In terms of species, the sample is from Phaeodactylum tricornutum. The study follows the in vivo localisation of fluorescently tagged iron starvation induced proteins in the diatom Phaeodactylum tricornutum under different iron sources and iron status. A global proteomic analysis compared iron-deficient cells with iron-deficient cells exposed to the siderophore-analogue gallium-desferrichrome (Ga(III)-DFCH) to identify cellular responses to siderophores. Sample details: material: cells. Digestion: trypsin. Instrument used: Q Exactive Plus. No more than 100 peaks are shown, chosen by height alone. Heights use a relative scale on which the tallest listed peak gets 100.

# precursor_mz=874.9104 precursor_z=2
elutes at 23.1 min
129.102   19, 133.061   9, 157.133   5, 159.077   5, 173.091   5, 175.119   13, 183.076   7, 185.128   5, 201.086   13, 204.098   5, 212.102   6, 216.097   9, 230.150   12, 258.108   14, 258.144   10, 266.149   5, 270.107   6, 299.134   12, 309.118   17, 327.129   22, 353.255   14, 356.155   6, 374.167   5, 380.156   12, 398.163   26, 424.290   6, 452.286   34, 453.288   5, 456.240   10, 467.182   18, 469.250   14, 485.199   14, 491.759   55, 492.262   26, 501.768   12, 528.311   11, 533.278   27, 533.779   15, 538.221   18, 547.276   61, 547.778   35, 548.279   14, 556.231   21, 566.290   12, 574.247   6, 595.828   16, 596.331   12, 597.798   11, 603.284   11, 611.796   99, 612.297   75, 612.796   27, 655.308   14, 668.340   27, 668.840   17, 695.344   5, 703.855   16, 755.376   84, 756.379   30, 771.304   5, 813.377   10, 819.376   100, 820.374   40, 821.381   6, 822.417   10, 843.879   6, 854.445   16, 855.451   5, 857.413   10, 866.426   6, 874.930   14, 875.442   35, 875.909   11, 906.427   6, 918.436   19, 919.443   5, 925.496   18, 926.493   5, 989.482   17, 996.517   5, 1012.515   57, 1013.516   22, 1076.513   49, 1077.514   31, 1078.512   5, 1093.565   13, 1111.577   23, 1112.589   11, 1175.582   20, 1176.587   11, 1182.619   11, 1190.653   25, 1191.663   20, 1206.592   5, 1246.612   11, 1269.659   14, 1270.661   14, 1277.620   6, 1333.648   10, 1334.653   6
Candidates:
1. EAGSASAVSAVPQSM[Oxidation]ANR [good, 90%]
Modified residues: oxidation on M15; Calculated monoisotopic mass: 1747.8159 Da; Mass error: -5.5 ppm; Backbone bonds with an ion: 10 of 17; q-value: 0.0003; From protein: Uncharacterized protein (PTTT1_LOCUS26959, A0A8J9SNJ8); Measured neutral mass: 1747.806 Da; Residues the ladder does not order: E1-A2, S4-A5, P12-N17
Identified fragments: a2 at 173.091, y1 at 175.119, b2-H2O at 183.076, b2 at 201.086, internal AGS at 216.097, b3 at 258.108, internal SAV at 258.144, b4-H2O at 327.129, b5-H2O at 398.163, b6-H2O at 485.199, b7-H2O at 556.231, b7 at 574.247, b8-H2O at 655.308, y7-CH4SO at 755.376, y7-CH4SO M+1 at 756.379, b10-H2O at 813.377, y7 at 819.376, y7 M+1 at 820.374, y7 M+2 at 821.381, y8-CH4SO at 854.445, y8-CH4SO M+1 at 855.451, y8 at 918.436, y8 M+1 at 919.443, y9 at 989.482, y10-CH4SO at 1012.515, y10-CH4SO M+1 at 1013.516, y10 at 1076.513, y10 M+1 at 1077.514, y10 M+2 at 1078.512, y11-CH4SO at 1111.577, y11-CH4SO M+1 at 1112.589, y11 at 1175.582, y11 M+1 at 1176.587, y12-CH4SO at 1182.619, y12 at 1246.612, y13-CH4SO at 1269.659, y13-CH4SO M+1 at 1270.661, y13 at 1333.648, y13 M+1 at 1334.653